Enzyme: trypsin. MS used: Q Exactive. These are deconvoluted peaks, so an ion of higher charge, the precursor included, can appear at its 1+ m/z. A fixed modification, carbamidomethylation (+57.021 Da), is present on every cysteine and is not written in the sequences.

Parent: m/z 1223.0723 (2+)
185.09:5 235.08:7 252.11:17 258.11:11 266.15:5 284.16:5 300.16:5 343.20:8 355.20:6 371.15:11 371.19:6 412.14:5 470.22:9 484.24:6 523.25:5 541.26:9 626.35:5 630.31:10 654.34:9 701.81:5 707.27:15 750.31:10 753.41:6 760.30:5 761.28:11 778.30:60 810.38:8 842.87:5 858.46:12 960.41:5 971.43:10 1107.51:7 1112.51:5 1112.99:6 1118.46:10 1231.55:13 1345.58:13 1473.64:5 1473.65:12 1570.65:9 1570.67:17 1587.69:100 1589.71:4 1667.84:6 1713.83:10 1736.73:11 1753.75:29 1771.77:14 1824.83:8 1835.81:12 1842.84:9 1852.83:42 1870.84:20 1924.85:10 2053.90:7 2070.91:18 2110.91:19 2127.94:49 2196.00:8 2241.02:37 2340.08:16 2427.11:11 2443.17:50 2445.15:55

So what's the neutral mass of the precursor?
Computed: 2444.130 Da. Method: (m/z − 1.00728) × 2.

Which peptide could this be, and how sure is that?
NHCGTHAPGWLNGANPSVAEGIVS
Estimated probability: 0.99
Not ruled out: n/a

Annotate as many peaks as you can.
858.46: y9+, 1667.84: y17+, 252.11: b2+, 412.14: b3+, 707.27: b6+, 778.30: b7+, 1118.46: b10+, 1231.55: b11+, 1345.58: b12+, 701.81: b13++, 1473.64: b14+, 1587.69: b15+, 842.87: b16++, 1771.77: b17+, 1870.84: b18+, 971.43: b19++, 2070.91: b20+, 2127.94: b21+, 2241.02: b22+, 2340.08: b23+, 235.08: b2-NH3+, 760.30: b7-H2O+, 761.28: b7-NH3+, 1570.67: b15-NH3+, 1753.75: b17-H2O+, 1852.83: b18-H2O+, 1924.85: b19-NH3+, 2053.90: b20-NH3+, 2110.91: b21-NH3+, 1112.51: b22-NH3++, 750.31: a7+, 1842.84: a18+, 185.09: internal-PS, 258.11: internal-AEG, 266.15: internal-PSV-H2O, 284.16: internal-PSV, 300.16: internal-VAE, 355.20: internal-PSVA, 371.19: internal-AEGI, 484.24: internal-PSVAE, 541.26: internal-PSVAEG